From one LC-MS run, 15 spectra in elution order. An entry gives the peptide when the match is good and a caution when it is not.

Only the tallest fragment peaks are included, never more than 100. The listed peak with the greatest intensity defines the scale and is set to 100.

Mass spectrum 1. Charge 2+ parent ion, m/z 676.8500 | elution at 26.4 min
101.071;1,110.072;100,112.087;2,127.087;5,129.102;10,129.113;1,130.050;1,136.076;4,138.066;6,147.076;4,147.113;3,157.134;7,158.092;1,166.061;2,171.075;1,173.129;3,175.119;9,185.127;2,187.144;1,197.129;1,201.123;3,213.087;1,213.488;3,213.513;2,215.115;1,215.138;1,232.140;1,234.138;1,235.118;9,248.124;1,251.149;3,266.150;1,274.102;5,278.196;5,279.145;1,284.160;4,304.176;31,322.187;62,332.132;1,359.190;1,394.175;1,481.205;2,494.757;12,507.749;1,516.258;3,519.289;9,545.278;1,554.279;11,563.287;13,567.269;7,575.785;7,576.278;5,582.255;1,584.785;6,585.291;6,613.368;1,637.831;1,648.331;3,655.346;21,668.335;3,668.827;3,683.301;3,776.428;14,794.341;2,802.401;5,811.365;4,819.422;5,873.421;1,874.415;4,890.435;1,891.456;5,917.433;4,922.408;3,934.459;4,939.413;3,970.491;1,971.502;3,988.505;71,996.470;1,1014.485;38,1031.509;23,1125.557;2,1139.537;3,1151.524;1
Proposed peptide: ALHPDK(+43.01)ESSIGR (fairly confident)
Ion assignments:
Imm-H	110.072
Imm-R-NH3	112.087
Imm-R	129.113
a2	157.134
y1-NH3	158.092
int SI-CO	173.129
y1	175.119
b2	185.127
int SI	201.123
int PD	213.087
y2-NH3	215.115
y2	232.140
int HP	235.118
int LH	251.149
b3-H2O	304.176
b3	322.187
y9-NH3^2	507.749
y9^2	516.258
y5	519.289
y10-H2O^2	575.785
y10-NH3^2	576.278
y10^2	584.785
y10^2 M+1	585.291
y6	648.331
precursor-NH3^2	668.335
y7-NH3	802.401
y8-NH3	917.433
y8	934.459
y9-NH3	1014.485
y9	1031.509

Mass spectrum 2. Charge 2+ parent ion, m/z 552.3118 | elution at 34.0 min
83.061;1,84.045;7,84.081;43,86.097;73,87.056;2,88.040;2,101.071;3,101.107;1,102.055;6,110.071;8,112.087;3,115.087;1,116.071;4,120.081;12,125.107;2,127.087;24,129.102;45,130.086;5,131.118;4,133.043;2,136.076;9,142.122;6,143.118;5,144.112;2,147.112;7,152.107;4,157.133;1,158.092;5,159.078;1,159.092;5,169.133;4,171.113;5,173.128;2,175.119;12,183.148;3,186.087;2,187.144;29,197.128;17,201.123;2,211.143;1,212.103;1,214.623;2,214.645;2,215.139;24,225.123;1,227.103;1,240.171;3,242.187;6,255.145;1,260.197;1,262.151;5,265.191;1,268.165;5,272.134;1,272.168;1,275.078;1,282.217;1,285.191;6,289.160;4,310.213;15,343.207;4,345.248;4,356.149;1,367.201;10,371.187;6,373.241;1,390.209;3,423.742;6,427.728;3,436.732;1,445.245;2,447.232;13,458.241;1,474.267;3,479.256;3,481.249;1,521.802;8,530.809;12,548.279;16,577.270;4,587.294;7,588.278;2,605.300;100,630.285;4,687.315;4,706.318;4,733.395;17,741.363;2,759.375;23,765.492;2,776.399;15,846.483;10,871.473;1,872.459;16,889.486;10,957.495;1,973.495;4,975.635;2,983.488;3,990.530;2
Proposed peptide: LTLK(+43.01)GTGTGGR (fairly confident)
Ion assignments:
Imm-L/I	86.097
Imm-R-NH3	112.087
y1-NH3	158.092
int GT	159.078
y1	175.119
a2	187.144
b2-H2O	197.128
b2	215.139
y3-NH3	272.134
int LK(+43.01)	285.191
y3	289.160
b3-H2O	310.213
y4	390.209
y9-NH3^2	436.732
y9^2	445.245
y5	447.232
y6	548.279
y7-H2O	587.294
y7-NH3	588.278
y7	605.300
y8-NH3	759.375
y8	776.399
y9-H2O	871.473
y9-NH3	872.459
y9	889.486
y10-NH3	973.495
y10	990.530

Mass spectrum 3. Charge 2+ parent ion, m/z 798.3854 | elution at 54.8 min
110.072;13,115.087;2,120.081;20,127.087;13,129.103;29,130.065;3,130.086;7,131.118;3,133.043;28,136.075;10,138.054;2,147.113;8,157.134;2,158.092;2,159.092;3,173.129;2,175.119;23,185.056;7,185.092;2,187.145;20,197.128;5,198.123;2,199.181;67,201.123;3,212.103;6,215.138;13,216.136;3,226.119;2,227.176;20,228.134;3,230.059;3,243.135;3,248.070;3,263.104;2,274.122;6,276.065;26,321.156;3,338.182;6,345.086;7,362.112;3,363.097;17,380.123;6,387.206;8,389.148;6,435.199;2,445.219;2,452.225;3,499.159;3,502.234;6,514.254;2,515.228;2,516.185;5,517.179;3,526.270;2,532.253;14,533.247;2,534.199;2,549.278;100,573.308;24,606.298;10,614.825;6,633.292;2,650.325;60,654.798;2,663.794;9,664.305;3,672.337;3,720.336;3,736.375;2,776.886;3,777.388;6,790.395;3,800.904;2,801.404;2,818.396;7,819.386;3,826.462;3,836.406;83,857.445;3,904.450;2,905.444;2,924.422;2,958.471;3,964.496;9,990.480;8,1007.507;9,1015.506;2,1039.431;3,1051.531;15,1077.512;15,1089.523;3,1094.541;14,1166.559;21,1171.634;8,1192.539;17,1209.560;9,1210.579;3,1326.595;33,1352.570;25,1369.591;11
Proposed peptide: IIC(+57.02)DSK(+43.01)WTPNYR (fairly confident)
Ion assignments:
Imm-C(cam)	133.043
Imm-Y	136.075
y1-NH3	158.092
Imm-W	159.092
y1	175.119
a2	199.181
int PN	212.103
b2	227.176
int C(+57.02)D-CO	248.070
int IC(+57.02)	274.122
int C(+57.02)D	276.065
y2-NH3	321.156
y2	338.182
int C(+57.02)DS-H2O	345.086
int C(+57.02)DS	363.097
b3	387.206
int IC(+57.02)D	389.148
y3-NH3	435.199
int SK(+43.01)W	445.219
y3	452.225
b4	502.234
y4-NH3	532.253
int C(+57.02)DSK(+43.01)	534.199
y4	549.278
y5	650.325
y6-H2O	818.396
y6-NH3	819.386
y6	836.406
y7-NH3	990.480
y7	1007.507
y8-NH3	1077.512
y8	1094.541
y9-NH3	1192.539
y9	1209.560
y10-NH3	1352.570
y10	1369.591

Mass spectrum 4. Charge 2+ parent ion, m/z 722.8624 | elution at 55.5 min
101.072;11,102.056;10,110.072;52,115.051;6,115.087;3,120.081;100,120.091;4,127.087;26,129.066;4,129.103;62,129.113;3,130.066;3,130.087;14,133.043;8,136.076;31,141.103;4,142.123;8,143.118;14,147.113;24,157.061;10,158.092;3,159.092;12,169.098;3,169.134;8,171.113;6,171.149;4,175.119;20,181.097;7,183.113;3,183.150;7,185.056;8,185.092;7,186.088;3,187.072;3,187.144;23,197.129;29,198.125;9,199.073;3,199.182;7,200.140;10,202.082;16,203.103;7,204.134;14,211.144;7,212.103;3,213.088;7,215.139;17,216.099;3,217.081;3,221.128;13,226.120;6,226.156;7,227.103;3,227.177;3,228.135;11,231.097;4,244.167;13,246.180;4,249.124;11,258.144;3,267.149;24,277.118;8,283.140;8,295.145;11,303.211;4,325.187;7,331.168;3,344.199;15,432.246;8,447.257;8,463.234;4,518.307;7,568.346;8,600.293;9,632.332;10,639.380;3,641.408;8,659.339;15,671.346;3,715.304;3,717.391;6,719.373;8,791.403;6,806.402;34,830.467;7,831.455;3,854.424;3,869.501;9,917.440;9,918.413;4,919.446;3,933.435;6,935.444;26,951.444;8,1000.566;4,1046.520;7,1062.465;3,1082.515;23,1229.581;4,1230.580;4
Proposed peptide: LTFFESSNANSVK at M+1 (confident)
Ion assignments:
Imm-E	102.056
Imm-F	120.081
y1-H2O	129.103
y1-NH3	130.087
y1	147.113
a2	187.144
b2-H2O	197.129
b2	215.139
y2	246.180
b3-H2O	344.199
y4	447.257
y6	632.332
y7	719.373
y8	806.402
y9-H2O	917.440
y9-NH3	918.413
y9	935.444
y10	1082.515
y11	1229.581
y11 M+1	1230.580

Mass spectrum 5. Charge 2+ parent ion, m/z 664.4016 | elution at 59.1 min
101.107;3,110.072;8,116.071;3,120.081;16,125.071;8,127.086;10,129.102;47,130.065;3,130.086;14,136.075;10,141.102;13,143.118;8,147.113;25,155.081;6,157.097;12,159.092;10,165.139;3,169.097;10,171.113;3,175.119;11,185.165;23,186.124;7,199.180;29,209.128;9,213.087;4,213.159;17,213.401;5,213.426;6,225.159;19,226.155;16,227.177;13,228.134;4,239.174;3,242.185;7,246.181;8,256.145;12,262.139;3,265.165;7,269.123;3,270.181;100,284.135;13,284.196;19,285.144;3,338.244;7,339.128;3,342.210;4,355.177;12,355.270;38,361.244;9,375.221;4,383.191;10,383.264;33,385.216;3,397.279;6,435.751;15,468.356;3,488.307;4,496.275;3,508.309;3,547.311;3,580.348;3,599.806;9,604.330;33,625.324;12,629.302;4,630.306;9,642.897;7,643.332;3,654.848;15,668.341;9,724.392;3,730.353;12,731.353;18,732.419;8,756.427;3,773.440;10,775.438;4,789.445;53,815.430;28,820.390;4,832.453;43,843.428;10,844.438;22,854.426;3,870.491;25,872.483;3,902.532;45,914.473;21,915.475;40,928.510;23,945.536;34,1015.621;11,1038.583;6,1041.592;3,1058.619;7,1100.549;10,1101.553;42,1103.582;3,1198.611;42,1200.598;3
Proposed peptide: VGLIIGK(+43.01)GGETIK (fairly confident)
Ion assignments:
Imm-K	101.107
a2	129.102
y1-NH3	130.086
y1	147.113
b2	157.097
a3	242.185
b3	270.181
int GLI	284.196
a4	355.270
y3	361.244
b4	383.264
int GLII	397.279
y5	547.311
y6	604.330
y7	775.438
y8-NH3	815.430
y8	832.453
y9-NH3	928.510
y9	945.536
y10-NH3	1041.592
y10	1058.619

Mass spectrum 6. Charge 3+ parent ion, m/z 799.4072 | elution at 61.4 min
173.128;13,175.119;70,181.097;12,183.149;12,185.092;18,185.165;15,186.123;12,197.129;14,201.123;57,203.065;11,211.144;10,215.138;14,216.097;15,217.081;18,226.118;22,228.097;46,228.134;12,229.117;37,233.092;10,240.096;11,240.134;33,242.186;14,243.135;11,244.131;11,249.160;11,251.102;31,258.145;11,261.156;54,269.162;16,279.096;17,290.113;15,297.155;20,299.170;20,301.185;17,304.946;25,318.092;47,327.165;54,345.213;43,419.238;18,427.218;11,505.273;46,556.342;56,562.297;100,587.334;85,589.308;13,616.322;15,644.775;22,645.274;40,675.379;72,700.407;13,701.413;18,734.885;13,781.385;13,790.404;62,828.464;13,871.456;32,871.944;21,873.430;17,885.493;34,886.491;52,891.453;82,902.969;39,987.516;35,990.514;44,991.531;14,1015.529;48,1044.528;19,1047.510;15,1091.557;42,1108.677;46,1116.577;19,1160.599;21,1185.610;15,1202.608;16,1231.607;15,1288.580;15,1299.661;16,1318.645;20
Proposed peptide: GSYNGLNARTGNVTVTDLGPFGGK at M+1 (fairly confident)
Ion assignments:
y2-H2O	186.123
y3-NH3	244.131
y3	261.156
b3-H2O	290.113
int LNA	299.170
y5	505.273
y6	562.297
y7	675.379
y8	790.404
y9-H2O	873.430
y9	891.453
y20^2	987.516
y10	990.514
y21^2	1044.528
y11	1091.557
y23-H2O^2	1160.599

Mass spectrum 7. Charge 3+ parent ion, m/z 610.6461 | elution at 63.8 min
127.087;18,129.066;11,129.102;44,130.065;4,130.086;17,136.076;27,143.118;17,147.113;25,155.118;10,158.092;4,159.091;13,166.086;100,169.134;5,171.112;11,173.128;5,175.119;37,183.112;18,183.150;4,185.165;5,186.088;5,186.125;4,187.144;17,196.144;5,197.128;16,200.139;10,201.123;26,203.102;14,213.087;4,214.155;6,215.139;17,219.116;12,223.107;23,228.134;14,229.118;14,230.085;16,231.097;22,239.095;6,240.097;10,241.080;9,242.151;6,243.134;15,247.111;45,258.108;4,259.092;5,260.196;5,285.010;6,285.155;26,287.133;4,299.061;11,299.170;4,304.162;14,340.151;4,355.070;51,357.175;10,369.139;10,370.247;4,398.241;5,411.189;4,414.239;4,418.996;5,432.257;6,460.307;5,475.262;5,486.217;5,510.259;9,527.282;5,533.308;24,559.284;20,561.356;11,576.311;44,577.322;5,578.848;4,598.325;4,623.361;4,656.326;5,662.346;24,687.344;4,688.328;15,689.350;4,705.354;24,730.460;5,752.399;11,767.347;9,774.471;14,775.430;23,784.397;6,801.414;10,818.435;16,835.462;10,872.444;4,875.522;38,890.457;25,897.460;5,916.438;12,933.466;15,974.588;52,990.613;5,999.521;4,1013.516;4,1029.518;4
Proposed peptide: VANLEEQLDLETK(+43.01)ER (fairly confident)
Ion assignments:
a2	143.118
y1-NH3	158.092
b2	171.112
y1	175.119
b3	285.155
y2-NH3	287.133
int ANL	299.170
y2	304.162
int NLE	357.175
a4	370.247
b4	398.241
y3	475.262
int NLEE	486.217
b5-NH3	510.259
b5	527.282
y4-NH3	559.284
y4	576.311
b6	656.326
y5-H2O	687.344
y5-NH3	688.328
y5	705.354
y6-NH3	801.414
y6	818.435
b8	897.460
y7-NH3	916.438
y7	933.466
y8-NH3	1029.518

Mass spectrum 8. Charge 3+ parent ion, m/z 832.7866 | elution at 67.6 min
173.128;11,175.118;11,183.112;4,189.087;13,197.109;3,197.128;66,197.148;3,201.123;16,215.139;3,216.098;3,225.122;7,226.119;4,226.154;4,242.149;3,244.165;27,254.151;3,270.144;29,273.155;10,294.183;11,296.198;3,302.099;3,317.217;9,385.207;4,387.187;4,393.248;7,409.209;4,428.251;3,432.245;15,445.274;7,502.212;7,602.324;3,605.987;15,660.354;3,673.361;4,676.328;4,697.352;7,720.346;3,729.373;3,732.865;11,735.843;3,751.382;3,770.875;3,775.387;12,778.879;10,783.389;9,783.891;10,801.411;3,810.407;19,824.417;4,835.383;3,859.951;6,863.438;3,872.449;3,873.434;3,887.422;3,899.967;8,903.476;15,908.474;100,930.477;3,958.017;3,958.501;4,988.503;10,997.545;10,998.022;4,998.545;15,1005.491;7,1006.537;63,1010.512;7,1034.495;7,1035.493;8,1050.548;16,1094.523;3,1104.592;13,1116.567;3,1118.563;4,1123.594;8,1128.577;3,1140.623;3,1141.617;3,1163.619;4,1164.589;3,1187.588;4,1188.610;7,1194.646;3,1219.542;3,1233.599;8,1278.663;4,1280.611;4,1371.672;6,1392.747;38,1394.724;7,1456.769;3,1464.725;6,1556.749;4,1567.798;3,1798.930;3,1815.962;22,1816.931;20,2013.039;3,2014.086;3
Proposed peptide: STVPVPVPVYC(+57.02)RPLLENEQGIK at M+1 (confident)
Ion assignments:
b2	189.087
b3-H2O	270.144
int PVP	294.183
int VPV	296.198
y3	317.217
b4	385.207
int VPVP	393.248
y7^2	409.209
y4-NH3	428.251
y4	445.274
y13-H2O^2	801.411
y13^2	810.407
y14^2	859.951
y15-NH3^2	899.967
y15^2	908.474
y8	930.477
y16^2	958.017
y17-H2O^2	997.545
y17-NH3^2	998.022
y17^2	1006.537
y19^2	1104.592
b20^2	1118.563
y10-NH3	1123.594
y10	1140.623
y10 M+1	1141.617
y12	1456.769
y15-NH3	1798.930
y15	1815.962

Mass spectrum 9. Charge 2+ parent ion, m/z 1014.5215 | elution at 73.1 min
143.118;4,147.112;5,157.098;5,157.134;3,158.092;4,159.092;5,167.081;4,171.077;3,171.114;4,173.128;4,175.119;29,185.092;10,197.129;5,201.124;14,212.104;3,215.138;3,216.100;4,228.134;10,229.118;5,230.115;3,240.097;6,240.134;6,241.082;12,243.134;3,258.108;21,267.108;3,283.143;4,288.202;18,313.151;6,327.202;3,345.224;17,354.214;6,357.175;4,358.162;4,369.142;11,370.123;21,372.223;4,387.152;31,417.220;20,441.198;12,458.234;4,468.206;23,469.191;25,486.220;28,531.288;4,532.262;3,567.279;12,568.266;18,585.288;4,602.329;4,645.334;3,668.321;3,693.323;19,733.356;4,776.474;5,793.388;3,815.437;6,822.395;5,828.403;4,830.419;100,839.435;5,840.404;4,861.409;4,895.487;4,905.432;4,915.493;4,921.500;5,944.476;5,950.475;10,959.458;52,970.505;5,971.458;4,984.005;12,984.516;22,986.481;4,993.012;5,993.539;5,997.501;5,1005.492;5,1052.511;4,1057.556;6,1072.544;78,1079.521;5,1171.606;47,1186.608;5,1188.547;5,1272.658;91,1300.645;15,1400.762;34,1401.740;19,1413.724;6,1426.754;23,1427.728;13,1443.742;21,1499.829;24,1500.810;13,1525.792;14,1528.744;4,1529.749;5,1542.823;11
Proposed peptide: KLEQ(+0.98)DINELEVALDGANR (tentative) or KLEQDINELEVALDGANR at M+1 (doubtful)
The 1 Da shift has two readings: isotope or deamidation.
Ion assignments for the leading candidate:
y1-NH3	158.092
y1	175.119
y4	417.220
y11-NH3^2	585.288
y6	645.334
y8	815.437
y9	944.476
y17^2	950.475
b8	971.458
precursor-H2O^2	1005.492
y10	1057.556
y11	1186.608
y12	1300.645
y13	1413.724
y14	1528.744
y14 M+1	1529.749

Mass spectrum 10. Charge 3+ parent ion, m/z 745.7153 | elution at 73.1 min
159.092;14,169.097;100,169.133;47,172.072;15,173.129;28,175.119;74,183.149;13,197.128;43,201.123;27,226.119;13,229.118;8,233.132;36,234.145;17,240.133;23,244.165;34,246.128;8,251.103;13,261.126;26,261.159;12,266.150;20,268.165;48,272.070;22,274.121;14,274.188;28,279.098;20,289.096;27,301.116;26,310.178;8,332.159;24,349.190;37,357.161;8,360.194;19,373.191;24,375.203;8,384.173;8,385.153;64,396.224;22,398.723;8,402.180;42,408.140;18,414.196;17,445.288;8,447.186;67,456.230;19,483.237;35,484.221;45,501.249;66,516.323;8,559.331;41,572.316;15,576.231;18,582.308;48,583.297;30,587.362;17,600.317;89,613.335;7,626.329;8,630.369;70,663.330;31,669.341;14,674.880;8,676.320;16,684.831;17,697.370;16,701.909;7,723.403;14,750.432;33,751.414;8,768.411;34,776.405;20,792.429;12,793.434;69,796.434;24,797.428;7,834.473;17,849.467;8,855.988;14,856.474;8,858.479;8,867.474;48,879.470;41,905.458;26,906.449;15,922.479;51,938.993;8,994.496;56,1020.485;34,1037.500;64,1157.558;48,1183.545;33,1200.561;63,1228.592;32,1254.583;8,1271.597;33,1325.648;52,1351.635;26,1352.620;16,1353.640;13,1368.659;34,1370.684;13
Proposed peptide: QC(+57.02)IVVPVAPAYDEYANK(+43.01)VR (fairly confident)
Ion assignments:
int AP	169.097
int VP-CO	169.133
y1	175.119
int VP	197.128
int APA	240.133
int C(+57.02)I-CO	246.128
int YD-CO	251.103
int PVA	268.165
b2-NH3	272.070
int C(+57.02)I	274.121
y2	274.188
int YD	279.098
b2	289.096
int PAY	332.159
int C(+57.02)IV	373.191
b3-H2O	384.173
b3-NH3	385.153
b3	402.180
int YDE	408.140
y3	445.288
int PAYD	447.186
b4-H2O	483.237
b4-NH3	484.221
b4	501.249
y4	559.331
int PAYDE	576.231
b5-H2O	582.308
b5	600.317
y5-NH3	613.335
y5	630.369
y11-NH3^2	676.320
y11^2	684.831
b6	697.370
y6-NH3	776.405
y6	793.434
b7	796.434
b8-H2O	849.467
b8	867.474
y7	922.479
y8	1037.500
y9-NH3	1183.545
y9	1200.561
y10-NH3	1254.583
y10	1271.597
y11-NH3	1351.635
y11	1368.659

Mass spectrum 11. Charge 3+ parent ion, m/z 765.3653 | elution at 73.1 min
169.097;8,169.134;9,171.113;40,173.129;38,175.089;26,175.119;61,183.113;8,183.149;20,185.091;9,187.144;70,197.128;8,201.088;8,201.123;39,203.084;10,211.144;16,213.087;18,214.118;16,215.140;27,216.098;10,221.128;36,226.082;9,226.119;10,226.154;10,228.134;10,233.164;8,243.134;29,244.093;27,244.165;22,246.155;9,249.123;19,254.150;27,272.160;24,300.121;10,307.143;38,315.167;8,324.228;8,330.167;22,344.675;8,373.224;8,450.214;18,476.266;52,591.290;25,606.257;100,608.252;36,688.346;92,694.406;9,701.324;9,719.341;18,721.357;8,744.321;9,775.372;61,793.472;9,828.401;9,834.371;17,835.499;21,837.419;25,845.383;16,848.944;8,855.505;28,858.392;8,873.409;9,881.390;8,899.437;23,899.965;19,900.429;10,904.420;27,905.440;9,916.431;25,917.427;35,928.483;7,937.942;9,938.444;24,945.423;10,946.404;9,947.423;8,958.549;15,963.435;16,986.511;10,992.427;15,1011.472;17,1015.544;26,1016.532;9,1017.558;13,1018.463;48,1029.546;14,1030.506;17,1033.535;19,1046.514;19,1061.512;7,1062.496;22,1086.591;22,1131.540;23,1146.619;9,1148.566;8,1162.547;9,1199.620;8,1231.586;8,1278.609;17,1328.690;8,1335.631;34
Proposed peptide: GLTFLC(+57.02)EHGFINESPDMVAR at M+1 (confident)
Ion assignments:
b2	171.113
y1	175.119
a3	244.165
y2	246.155
b3-H2O	254.150
b3	272.160
int SPD	300.121
y6^2	344.675
y4	476.266
y5	591.290
y6	688.346
y7	775.372
y15^2	881.390
y8	904.420
y16^2	937.942
y16^2 M+1	938.444
y17^2	1011.472
y9	1018.463
y10	1131.540
b10	1162.547
y11	1278.609
y12	1335.631

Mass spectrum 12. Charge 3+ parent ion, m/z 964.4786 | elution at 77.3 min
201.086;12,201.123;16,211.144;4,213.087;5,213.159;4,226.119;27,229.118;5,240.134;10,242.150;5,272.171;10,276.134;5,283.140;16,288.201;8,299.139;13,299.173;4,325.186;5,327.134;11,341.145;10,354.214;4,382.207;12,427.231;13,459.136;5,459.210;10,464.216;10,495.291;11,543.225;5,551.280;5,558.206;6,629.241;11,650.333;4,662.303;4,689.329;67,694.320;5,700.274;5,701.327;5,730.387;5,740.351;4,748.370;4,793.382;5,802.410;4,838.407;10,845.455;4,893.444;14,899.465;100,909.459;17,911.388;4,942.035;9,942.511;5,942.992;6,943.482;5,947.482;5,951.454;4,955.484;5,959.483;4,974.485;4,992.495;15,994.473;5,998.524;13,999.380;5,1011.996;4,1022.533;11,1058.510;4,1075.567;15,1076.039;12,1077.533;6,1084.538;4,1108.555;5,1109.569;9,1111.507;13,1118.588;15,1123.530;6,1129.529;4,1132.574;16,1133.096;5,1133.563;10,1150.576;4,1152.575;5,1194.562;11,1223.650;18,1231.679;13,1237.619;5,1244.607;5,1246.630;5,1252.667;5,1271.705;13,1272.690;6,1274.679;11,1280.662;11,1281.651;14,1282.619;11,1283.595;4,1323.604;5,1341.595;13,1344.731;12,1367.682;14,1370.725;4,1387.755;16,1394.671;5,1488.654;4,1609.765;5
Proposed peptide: TVEEIEKYMAEASQGPQVPLPQDMAK at M+2 (confident)
Ion assignments:
b2	201.123
int QGP	283.140
int PQV	325.186
int PQD	341.145
int GPQV	382.207
b4	459.210
y4	464.216
int PQDMA	543.225
int PLPQD	551.280
b11^2	662.303
y6	689.329
b6	701.327
y14^2	748.370
y7	802.410
y8	899.465
b8-H2O	974.485
b8	992.495
y9	998.524
y10-NH3	1109.569
b9	1123.530
y21-H2O^2	1150.576
b10	1194.562
y11	1223.650
y12	1280.662
b11	1323.604
b12	1394.671
b14	1609.765

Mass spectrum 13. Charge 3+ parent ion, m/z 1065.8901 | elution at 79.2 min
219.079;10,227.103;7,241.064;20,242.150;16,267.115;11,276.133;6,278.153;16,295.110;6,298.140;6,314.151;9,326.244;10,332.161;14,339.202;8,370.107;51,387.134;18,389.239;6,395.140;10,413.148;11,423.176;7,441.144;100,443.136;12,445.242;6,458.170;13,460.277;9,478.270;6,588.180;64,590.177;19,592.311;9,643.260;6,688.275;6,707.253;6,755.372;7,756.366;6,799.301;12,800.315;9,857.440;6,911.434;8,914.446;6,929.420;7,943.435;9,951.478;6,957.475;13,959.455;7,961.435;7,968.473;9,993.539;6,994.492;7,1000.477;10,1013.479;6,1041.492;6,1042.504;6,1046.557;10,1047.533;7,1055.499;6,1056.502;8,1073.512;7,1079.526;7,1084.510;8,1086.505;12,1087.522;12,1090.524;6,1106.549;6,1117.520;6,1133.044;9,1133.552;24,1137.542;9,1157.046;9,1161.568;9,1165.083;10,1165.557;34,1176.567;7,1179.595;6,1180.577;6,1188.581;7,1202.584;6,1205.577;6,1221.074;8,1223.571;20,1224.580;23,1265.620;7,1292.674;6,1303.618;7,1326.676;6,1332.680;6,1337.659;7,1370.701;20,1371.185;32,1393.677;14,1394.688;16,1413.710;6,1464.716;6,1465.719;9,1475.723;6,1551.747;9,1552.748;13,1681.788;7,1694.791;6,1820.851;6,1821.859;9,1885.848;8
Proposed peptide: IVLQPIQKPDRDEWGSGLDAMEAALALEK at M+2 (leaning) or IVLQ(+0.98)PIQKPDRDEWGSGLDAMEAALALEK at M+1 (doubtful)
The 1 Da shift has two readings: isotope or deamidation.
Ion assignments for the leading candidate:
b3	326.244
y3	389.239
y4	460.277
y10	1046.557
y21^2	1137.542
y23^2	1265.620
y25^2	1370.701
b26-NH3^2	1394.688

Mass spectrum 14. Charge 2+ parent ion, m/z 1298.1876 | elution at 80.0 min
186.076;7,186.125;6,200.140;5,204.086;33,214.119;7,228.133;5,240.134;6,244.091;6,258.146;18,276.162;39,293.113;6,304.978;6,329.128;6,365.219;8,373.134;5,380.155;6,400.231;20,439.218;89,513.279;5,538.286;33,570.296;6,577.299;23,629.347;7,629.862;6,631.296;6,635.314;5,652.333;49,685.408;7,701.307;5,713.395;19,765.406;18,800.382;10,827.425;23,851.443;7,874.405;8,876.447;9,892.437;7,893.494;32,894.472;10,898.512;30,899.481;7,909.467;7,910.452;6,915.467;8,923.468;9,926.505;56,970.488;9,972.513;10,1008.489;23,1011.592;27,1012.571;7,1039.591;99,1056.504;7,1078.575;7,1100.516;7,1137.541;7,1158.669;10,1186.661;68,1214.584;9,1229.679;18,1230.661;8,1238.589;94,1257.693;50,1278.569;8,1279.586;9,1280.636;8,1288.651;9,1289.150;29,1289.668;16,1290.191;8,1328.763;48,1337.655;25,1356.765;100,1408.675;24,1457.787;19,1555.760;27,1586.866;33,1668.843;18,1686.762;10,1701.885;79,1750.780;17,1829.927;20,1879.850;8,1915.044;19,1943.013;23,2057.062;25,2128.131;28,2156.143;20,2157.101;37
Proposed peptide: IRENSINVIFAVTEDQLNVYEK at M+1 (fairly confident)
Ion assignments:
int NV-CO	186.125
int IN-CO	200.140
int NV	214.119
int IN	228.133
int EN	244.091
y2-H2O	258.146
int YE	293.113
int EDQ	373.134
y3	439.218
b4	513.279
y4	538.286
b11^2	629.347
y5-NH3	635.314
y5	652.333
b6	713.395
y6	765.406
b7	827.425
b15^2	851.443
y7-NH3	876.447
a8	898.512
b8-NH3	909.467
b16^2	915.467
b8	926.505
y8	1008.489
a9	1011.592
b9	1039.591
b19^2	1078.575
y9	1137.541
a10	1158.669
b10	1186.661
y10	1238.589
b11	1257.693
precursor-H2O^2	1288.651
precursor-NH3^2	1289.150
a12	1328.763
y11	1337.655
b12	1356.765
y12	1408.675
b13	1457.787
y13	1555.760
b14	1586.866
y14	1668.843
b15	1701.885
b16	1829.927
b17	1943.013
b18	2057.062
a19	2128.131
b19	2156.143

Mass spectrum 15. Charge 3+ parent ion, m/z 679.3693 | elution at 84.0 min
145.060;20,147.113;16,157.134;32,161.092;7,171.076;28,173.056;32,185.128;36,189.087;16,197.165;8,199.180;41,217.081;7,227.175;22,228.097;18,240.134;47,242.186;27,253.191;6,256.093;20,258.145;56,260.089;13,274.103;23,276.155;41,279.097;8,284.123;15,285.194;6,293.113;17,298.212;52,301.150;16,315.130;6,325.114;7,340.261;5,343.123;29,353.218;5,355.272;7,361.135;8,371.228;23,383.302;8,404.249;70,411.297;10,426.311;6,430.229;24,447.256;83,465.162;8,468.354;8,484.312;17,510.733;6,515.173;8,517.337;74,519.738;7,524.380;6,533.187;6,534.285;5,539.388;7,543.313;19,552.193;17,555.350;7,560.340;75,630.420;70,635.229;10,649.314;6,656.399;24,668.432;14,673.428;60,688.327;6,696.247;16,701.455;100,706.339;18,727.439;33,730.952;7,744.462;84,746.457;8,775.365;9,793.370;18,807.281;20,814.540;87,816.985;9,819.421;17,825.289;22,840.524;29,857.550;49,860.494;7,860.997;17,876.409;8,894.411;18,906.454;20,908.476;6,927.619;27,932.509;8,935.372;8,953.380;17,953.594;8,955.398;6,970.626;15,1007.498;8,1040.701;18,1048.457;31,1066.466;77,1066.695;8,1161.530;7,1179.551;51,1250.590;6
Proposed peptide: GDTSGDYEKLLLALIK(+43.01)EK (fairly confident)
Ion assignments:
a2	145.060
y1	147.113
int LA-CO	157.134
int TS-CO	161.092
int TS-H2O	171.076
b2	173.056
int LA	185.128
int TS	189.087
int LL-CO	199.180
int DT	217.081
int LL	227.175
int KL	242.186
b3-H2O	256.093
y2-H2O	258.145
int SGD	260.089
b3	274.103
y2	276.155
int DY	279.097
int IK(+43.01)	285.194
int YE	293.113
int LLA	298.212
int K(+43.01)E	301.150
int LLL	340.261
b4-H2O	343.123
int EKL-H2O	353.218
int KLL	355.272
b4	361.135
int EKL	371.228
int LLLA	411.297
y3-NH3	430.229
y3	447.256
int GDYE	465.162
int KLLL	468.354
int EKLL	484.312
b6-H2O	515.173
b6	533.187
y4-NH3	543.313
y4	560.340
y5-NH3	656.399
y5	673.428
b7	696.247
y6-NH3	727.439
y6	744.462
b8-H2O	807.281
b8	825.289
y7-NH3	840.524
y7	857.550
b9-H2O	935.372
b9	953.380
y8-NH3	953.594
y8	970.626
b10-H2O	1048.457
b10	1066.466
y9-NH3	1066.695
b11	1179.551

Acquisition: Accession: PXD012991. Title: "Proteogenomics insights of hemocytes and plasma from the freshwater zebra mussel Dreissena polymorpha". The sample analysed here came from Dreissena polymorpha. enzyme=trypsin. MS used: Q Exactive.